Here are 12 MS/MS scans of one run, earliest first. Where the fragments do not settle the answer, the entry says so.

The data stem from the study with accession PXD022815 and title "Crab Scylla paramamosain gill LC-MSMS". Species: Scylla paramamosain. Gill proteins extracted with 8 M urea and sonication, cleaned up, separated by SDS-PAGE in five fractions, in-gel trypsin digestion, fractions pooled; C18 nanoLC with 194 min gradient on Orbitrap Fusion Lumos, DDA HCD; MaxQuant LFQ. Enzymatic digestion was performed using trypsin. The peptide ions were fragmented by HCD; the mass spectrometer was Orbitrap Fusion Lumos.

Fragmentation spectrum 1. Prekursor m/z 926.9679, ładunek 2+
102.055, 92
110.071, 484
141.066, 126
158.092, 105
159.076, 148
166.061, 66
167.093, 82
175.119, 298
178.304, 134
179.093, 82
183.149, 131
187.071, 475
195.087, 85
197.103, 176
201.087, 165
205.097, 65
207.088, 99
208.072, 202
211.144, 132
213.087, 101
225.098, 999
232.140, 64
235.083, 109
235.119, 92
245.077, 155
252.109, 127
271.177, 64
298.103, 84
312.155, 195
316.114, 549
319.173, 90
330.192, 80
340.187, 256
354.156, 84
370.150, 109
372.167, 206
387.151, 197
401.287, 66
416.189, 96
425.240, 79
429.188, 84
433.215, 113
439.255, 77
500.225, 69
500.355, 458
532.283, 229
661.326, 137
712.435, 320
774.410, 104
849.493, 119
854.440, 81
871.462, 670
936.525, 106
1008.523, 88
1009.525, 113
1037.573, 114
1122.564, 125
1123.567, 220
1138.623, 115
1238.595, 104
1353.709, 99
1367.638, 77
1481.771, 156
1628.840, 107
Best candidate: no confident match

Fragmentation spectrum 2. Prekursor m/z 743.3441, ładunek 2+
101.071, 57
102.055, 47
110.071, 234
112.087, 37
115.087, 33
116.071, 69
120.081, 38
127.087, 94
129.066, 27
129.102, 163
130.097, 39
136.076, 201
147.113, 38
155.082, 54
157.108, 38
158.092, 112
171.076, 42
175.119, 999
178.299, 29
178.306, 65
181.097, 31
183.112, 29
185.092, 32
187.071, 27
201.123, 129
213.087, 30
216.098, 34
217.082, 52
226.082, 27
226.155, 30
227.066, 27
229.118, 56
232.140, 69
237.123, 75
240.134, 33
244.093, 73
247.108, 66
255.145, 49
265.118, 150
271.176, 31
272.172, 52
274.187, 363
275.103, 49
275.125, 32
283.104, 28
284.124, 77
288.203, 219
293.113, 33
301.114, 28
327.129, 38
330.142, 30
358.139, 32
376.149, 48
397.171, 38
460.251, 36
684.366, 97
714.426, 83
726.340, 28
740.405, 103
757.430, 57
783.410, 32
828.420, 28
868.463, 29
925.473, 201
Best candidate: TDQDTPGSPPSDIR
Estimated probability: 85%
Also possible: something else - 15%
Fragment assignments: 175.12 y1 +R, 288.20 y2 +I, 684.37 y6, 828.42 y8 +GS, 925.47 y9 +P, 217.08 b2 +TD, 157.11 y1-H2O, 158.09 y1-NH3, 271.18 y2-NH3, 327.13 b3-H2O, 397.17 internal PPSD, 101.07 immonium Q, 112.09 immonium R-NH3

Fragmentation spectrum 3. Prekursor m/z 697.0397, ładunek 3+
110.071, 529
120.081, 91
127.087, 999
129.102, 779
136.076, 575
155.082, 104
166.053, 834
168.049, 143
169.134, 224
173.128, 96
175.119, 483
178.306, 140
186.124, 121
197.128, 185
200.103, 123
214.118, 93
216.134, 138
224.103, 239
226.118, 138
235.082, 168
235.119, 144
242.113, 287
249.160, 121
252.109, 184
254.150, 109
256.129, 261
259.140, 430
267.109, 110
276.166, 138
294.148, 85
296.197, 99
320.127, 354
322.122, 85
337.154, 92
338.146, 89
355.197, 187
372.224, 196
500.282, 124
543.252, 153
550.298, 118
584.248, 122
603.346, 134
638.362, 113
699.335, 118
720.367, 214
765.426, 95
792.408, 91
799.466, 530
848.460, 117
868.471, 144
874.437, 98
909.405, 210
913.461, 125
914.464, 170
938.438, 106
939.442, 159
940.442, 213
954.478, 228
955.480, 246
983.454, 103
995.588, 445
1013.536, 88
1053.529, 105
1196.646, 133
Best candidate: QREEPGPDGKPVPVVVETR
Estimated probability: 90%
Fragment assignments: 175.12 y1 +R, 276.17 y2 +T, 603.35 y5 +VVE, 799.47 y7 +PV, 995.59 y9 +PV, 543.25 b4, 909.41 b8, 259.14 y2-NH3, 765.43 y15-NH3++

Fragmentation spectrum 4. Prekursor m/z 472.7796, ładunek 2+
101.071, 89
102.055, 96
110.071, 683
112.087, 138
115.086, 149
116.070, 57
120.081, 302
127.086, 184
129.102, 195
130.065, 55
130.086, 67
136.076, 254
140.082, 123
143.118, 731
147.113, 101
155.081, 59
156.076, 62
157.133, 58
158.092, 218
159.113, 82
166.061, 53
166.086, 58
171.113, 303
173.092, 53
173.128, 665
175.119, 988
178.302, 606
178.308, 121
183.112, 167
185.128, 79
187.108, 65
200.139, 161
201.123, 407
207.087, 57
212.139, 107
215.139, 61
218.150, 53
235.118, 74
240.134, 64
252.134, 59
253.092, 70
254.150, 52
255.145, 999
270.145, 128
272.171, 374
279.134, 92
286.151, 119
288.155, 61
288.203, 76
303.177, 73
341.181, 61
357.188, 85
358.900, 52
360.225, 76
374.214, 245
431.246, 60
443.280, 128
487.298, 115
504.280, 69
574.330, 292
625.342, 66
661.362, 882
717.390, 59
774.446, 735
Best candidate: AVLSSLAQR
Estimated probability: 99%
Fragment assignments: 175.12 y1 +R, 303.18 y2 +Q, 374.21 y3 +A, 487.30 y4 +L, 574.33 y5 +S, 661.36 y6 +S, 774.45 y7 +L, 171.11 b2 +AV, 158.09 y1-NH3, 286.15 y2-NH3, 357.19 y3-NH3, 143.12 a2, 270.15 internal LSS-H2O, 288.16 internal LSS, 101.07 immonium Q, 112.09 immonium R-NH3

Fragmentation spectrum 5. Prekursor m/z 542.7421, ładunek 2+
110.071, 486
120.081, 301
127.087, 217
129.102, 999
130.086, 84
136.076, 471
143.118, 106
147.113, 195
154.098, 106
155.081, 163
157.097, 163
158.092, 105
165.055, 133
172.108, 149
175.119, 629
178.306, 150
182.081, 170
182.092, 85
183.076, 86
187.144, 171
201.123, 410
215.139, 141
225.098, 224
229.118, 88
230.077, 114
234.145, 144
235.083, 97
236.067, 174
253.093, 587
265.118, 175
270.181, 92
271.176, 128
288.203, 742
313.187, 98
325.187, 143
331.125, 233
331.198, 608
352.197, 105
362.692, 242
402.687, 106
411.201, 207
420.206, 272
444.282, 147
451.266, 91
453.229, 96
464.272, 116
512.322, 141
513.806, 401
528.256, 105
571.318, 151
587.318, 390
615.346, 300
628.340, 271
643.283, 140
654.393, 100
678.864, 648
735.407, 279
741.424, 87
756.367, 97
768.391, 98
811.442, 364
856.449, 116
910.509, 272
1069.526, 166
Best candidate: no peptide assigned

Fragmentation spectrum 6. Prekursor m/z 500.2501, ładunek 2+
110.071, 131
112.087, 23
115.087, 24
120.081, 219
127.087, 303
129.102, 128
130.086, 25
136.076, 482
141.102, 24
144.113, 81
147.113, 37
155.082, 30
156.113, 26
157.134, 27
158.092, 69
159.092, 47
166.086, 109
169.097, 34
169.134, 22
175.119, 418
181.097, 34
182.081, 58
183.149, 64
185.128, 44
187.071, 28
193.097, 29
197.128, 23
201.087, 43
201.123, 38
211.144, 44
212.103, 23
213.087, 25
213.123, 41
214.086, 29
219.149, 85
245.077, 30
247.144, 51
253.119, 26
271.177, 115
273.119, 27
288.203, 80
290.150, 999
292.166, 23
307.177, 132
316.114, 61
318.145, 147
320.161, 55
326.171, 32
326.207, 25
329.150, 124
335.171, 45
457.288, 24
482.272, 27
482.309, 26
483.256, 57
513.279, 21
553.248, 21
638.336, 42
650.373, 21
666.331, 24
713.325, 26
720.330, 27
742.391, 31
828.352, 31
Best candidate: unknown

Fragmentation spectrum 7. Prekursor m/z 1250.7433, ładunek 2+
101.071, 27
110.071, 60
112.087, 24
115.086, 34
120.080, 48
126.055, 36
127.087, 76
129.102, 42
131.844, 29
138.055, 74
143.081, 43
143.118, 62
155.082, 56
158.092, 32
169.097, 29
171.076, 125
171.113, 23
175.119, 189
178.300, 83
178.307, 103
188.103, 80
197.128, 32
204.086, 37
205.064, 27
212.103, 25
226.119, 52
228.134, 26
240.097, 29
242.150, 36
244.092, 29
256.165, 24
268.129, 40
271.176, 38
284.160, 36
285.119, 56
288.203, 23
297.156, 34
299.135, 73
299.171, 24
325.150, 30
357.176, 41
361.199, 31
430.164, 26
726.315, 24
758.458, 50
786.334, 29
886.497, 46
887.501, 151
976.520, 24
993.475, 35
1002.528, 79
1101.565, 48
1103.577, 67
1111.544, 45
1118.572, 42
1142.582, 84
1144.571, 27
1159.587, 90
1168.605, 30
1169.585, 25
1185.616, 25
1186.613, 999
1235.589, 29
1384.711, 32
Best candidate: unassigned

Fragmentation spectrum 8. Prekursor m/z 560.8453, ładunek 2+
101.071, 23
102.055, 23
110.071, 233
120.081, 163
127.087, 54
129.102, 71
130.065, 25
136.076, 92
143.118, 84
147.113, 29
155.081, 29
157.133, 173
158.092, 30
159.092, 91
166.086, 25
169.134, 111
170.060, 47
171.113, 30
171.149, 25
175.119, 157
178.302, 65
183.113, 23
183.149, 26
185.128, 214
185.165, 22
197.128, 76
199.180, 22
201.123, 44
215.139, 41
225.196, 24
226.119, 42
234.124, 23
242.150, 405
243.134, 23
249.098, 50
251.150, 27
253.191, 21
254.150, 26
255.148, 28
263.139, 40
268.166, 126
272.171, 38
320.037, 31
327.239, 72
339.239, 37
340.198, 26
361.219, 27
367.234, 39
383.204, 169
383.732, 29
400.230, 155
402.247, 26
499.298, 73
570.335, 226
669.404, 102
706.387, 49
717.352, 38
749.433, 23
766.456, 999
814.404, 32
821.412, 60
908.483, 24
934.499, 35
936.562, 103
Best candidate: ALGLPVAVPQR
Estimated probability: 99%
Fragment assignments: 175.12 y1 +R, 400.23 y3 +PQ, 499.30 y4 +V, 570.34 y5 +A, 669.40 y6 +V, 766.46 y7 +P, 383.73 y7++, 936.56 y9 +GL, 185.13 b2 +AL, 242.15 b3 +G, 158.09 y1-NH3, 383.20 y3-NH3, 749.43 y7-NH3, 157.13 a2, 143.12 internal LG-CO, 169.13 internal PV-CO, 171.11 internal LG, 197.13 internal PV, 226.12 internal PQ, 268.17 internal GLP, 367.23 internal GLPV, 101.07 immonium Q

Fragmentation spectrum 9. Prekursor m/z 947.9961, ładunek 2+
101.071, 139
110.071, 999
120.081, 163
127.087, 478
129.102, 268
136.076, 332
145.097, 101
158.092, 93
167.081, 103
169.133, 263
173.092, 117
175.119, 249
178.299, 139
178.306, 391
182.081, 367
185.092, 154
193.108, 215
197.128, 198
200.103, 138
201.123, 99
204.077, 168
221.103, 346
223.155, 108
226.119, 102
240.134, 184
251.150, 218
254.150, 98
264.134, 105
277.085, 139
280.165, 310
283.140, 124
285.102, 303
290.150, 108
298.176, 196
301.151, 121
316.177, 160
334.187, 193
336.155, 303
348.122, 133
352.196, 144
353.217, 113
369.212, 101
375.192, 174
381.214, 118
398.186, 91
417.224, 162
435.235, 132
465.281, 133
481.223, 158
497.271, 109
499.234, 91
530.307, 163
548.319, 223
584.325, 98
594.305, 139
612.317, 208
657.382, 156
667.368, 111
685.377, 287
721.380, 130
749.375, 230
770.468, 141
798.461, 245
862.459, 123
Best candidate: QPYGRTM(+15.99)PLVSTIM(+15.99)LR
Estimated probability: 40%
Also possible: something else - 60%
Fragment assignments: 175.12 y1 +R, 435.24 y3 +M(+15.99)L, 548.32 y4 +I, 226.12 b2 +QP, 158.09 y1-NH3, 417.22 y3-H2O, 101.07 a1, 136.08 immonium Y

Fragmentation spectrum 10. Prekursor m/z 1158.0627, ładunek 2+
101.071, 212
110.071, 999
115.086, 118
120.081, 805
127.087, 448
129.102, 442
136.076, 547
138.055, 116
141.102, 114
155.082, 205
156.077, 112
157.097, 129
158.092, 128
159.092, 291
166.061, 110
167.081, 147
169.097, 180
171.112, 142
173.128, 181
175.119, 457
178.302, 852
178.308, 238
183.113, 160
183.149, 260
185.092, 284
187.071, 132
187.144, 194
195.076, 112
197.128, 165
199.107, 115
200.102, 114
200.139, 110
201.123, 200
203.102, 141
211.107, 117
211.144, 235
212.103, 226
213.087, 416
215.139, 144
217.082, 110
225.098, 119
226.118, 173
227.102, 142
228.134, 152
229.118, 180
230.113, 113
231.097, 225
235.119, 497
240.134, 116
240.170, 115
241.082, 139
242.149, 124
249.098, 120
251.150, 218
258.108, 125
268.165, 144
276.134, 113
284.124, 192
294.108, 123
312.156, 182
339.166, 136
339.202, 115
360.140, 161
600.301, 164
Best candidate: no confident match

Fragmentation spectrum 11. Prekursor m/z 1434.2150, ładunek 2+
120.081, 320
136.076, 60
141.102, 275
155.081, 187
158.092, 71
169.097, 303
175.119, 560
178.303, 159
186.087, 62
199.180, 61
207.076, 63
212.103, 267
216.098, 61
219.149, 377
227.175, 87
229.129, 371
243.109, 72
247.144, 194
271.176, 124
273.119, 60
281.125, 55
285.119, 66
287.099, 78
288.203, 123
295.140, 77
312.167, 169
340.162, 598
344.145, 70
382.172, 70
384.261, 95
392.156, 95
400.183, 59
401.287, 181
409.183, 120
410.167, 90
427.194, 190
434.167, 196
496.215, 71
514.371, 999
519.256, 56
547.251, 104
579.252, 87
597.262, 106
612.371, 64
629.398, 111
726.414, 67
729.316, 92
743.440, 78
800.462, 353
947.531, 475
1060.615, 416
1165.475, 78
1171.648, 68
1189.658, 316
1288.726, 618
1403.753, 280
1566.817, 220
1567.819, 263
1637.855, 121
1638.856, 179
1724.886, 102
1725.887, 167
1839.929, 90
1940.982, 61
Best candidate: FVPAPGGQSSTNSAYDVEIFGNDILLR
Estimated probability: 99%
Fragment assignments: 175.12 y1 +R, 288.20 y2 +L, 401.29 y3 +L, 514.37 y4 +I, 629.40 y5 +D, 743.44 y6 +N, 800.46 y7 +G, 947.53 y8 +F, 1060.62 y9 +I, 1189.66 y10 +E, 1288.73 y11 +V, 1403.75 y12 +D, 1566.82 y13 +Y, 1637.86 y14 +A, 1724.89 y15 +S, 247.14 b2 +FV, 158.09 y1-NH3, 271.18 y2-NH3, 384.26 y3-NH3, 612.37 y5-NH3, 726.41 y6-NH3, 1171.65 y10-H2O, 219.15 a2, 141.10 internal PA-CO, 155.08 internal PG, 169.10 internal PA, 186.09 internal GQ, 199.18 internal IL-CO, 212.10 internal PGG, 216.10 internal QS, 227.18 internal IL, 243.11 internal GGQ, 273.12 internal GQS, 287.10 internal GND, 340.16 internal PGGQ, 344.15 internal DVE, 400.18 internal GNDI, 427.19 internal PGGQS, 434.17 internal FGND, 120.08 immonium F, 136.08 immonium Y, 1567.82 y13 isotope, 1638.86 y14 isotope, 1725.89 y15 isotope

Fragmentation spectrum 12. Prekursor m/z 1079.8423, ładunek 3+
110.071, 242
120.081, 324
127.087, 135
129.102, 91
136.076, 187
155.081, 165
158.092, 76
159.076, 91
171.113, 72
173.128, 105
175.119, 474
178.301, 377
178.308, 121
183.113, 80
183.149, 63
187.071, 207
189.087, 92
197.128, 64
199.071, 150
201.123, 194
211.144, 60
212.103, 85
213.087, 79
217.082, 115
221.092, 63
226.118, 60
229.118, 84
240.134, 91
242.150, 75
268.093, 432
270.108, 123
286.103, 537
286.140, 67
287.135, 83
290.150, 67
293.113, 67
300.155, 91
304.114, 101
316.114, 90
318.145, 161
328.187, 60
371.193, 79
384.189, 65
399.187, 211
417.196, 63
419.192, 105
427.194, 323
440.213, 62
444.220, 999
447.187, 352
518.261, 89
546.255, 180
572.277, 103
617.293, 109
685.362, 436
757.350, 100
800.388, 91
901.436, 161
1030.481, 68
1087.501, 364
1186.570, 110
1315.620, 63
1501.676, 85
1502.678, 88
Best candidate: DTSLFPGYEVAGTVDALGEEVGETDLQPGDR
Estimated probability: 99%
Fragment assignments: 175.12 y1 +R, 444.22 y4 +PGD, 572.28 y5 +Q, 685.36 y6 +L, 800.39 y7 +D, 901.44 y8 +T, 1030.48 y9 +E, 1087.50 y10 +G, 1186.57 y11 +V, 1315.62 y12 +E, 1501.68 y14 +GE, 217.08 b2 +DT, 304.11 b3 +S, 417.20 b4 +L, 158.09 y1-NH3, 427.19 y4-NH3, 199.07 b2-H2O, 286.10 b3-H2O, 399.19 b4-H2O, 546.26 b5-H2O, 189.09 a2, 127.09 internal PG-CO, 155.08 internal PG, 159.08 internal GT, 171.11 internal VA, 173.13 internal SL-CO, 183.11 internal SL-H2O, 187.07 internal DA, 201.12 internal SL, 221.09 internal GY, 226.12 internal QP, 229.12 internal EV, 242.15 internal LQ, 270.11 internal PGD, 286.14 internal VDA, 293.11 internal YE, 300.16 internal EVA, 316.11 internal GEE, 318.15 internal PGY, 371.19 internal ALGE, 447.19 internal PGYE, 617.29 internal PGYEVA, 120.08 immonium F, 136.08 immonium Y, 1502.68 y14 isotope